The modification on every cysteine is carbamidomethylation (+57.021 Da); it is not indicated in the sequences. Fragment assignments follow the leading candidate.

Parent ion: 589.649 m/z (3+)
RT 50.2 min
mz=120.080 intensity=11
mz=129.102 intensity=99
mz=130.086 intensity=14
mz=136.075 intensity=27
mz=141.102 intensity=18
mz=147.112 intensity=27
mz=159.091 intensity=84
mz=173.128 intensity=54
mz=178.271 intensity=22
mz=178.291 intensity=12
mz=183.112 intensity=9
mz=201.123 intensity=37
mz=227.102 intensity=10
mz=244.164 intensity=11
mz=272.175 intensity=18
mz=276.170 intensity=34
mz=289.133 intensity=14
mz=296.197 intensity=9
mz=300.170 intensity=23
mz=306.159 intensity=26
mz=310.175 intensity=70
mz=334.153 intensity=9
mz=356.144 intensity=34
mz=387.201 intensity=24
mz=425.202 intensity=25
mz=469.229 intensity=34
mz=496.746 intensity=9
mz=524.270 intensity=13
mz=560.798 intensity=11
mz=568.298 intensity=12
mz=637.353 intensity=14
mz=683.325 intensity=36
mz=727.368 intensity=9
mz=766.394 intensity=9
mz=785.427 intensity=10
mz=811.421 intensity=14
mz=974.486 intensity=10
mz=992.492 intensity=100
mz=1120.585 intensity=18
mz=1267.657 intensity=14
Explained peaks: y8 = 992.492; y1-H2O = 129.102; Imm-W = 159.091; y2 = 310.175; a2 = 173.128; b2 = 201.123; int(PEELVD) = 683.325; int(PEE) = 356.144; int(PEEL) = 469.229; int(FK) = 276.170; y1 = 147.112; Imm-Y = 136.075; int(WF-CO) = 306.159; y3 = 425.202; int(SLW) = 387.201; int(LW) = 300.170; int(LW-CO) = 272.175; y9 = 1120.585; y1-NH3 = 130.086; y5 = 637.353; y10 = 1267.657; y4 = 524.270; int(PEELV) = 568.298; Imm-F = 120.080; y9^2 = 560.798; int(PE) = 227.102; y8-H2O = 974.486; int(WF) = 334.153; y11^2 = 727.368; b3-H2O = 296.197; y8^2 = 496.746; b2-H2O = 183.112; y6 = 766.394
Call: ISLWFKPEELVDYK
Conf.: near certain
Runners-up: n/a
Modified residues: none | Elemental formula: C86H127N17O23 | Matched intensity: 90% | Backbone bonds with an ion: 11 of 13 | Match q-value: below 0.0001

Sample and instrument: In terms of species, the sample is from Homo sapiens. Experimental condition: material: conditioned medium; strain: leader subpopulation. The protease here was trypsin. Measured on Thermo Orbitrap Fusion Lumos Tribrid (HCD).